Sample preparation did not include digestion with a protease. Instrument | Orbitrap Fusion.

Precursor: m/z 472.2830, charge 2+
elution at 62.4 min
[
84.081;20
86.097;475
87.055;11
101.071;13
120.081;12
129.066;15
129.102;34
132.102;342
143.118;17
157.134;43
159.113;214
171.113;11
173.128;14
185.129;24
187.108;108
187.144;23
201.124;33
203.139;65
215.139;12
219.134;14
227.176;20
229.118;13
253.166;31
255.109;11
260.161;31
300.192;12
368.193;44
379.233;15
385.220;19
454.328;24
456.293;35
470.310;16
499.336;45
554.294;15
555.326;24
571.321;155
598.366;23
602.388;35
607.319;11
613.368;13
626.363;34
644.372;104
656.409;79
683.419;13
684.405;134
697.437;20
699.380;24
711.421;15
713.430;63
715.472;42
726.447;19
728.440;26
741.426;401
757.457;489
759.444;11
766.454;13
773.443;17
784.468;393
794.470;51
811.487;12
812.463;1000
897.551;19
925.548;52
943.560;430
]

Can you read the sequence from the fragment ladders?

For the precursor at m/z 472.2830 in charge state 2+, the neutral mass is 942.551 Da.

The y ions, taken from the C-terminus, build up from water plus a proton (19.018):
y1 132.102: +113.084 = L/I
y2 203.139: +71.037 = A
y3 260.161: +57.022 = G
y? 644.372: +384.211 = a gap that this step does not resolve
y? 757.457: +113.085 = L/I
MH+ - last y ion: 186.10 = possibly S + V (order not shown)

b ions in order from the N-terminus, measured from a proton (1.007):
b2 187.108: +186.101 = possibly S + V (order not shown)
b3 300.192: +113.084 = L/I
b4 456.293: +156.101 = R
b5 571.321: +115.028 = D
b6 684.405: +113.084 = L/I
b7 741.426: +57.021 = G
b8 812.463: +71.037 = A
Remainder from the last b ion to MH+ minus water: 113.09 = L/I

Partial sequence: [gap 186.101]LRDLGAL. L = Leu or Ile.

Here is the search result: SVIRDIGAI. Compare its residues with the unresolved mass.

- SV: calculated 186.100, observed 186.101
The whole peptide comes to 942.550 Da, against 942.551 measured.

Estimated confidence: almost certain, 99%
Peak identities:
86.097: imm(L/I)
101.071: int(GA-CO)
129.066: int(GA)
132.102: y1
143.118: int(IG-CO)
159.113: a2
171.113: int(IG)
185.129: y2-H2O
187.108: b2
201.124: int(DI-CO)
203.139: y2
229.118: int(DI)
260.161: y3
300.192: b3
379.233: y7++
385.220: int(IRD)
456.293: b4
554.294: b5-NH3
571.321: b5
626.363: y6-H2O
644.372: y6
656.409: a6
684.405: b6
713.430: a7
741.426: b7
757.457: y7
784.468: a8
812.463: b8
943.560: precursor